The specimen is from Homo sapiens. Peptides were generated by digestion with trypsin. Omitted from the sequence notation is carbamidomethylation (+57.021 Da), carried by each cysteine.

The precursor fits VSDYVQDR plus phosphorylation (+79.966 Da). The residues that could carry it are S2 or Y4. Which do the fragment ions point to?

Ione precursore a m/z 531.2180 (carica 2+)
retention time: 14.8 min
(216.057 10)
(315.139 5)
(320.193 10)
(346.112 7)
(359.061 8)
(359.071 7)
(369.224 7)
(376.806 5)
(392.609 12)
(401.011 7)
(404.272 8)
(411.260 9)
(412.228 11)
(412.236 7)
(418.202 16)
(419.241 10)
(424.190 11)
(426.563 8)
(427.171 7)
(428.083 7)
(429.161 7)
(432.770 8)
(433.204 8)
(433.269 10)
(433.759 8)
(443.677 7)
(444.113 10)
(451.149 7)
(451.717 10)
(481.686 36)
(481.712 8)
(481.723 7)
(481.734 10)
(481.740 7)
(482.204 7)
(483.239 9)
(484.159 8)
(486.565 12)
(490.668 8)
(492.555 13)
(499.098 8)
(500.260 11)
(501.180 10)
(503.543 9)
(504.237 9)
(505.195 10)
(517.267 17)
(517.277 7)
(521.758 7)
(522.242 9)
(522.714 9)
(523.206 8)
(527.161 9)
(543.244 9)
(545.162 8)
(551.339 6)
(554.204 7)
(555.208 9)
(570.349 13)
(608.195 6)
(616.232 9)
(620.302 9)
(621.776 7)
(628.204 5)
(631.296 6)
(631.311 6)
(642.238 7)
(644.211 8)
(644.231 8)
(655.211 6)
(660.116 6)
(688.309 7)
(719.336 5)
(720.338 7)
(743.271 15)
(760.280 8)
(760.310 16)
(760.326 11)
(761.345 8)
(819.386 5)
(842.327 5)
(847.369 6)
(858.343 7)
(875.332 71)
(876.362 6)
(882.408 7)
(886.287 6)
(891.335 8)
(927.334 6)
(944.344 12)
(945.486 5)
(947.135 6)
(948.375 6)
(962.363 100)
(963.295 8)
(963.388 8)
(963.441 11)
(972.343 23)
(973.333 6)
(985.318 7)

y5 at 760.310 and y6 at 875.332: consistent with Y4, not with S2. The modification lies on Y4, hence VSDY(+79.97)VQDR.

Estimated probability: 0.99
What each peak is: {"y3": 418.202, "y4": 517.277, "y5": 760.310, "y6": 875.332, "y7": 962.363, "y7++": 481.686, "b4": 545.162, "b5": 644.231, "y5-NH3": 743.271, "y6-H2O++": 429.161, "y7-H2O": 944.344, "b4-H2O": 527.161, "parent-NH3++": 522.714}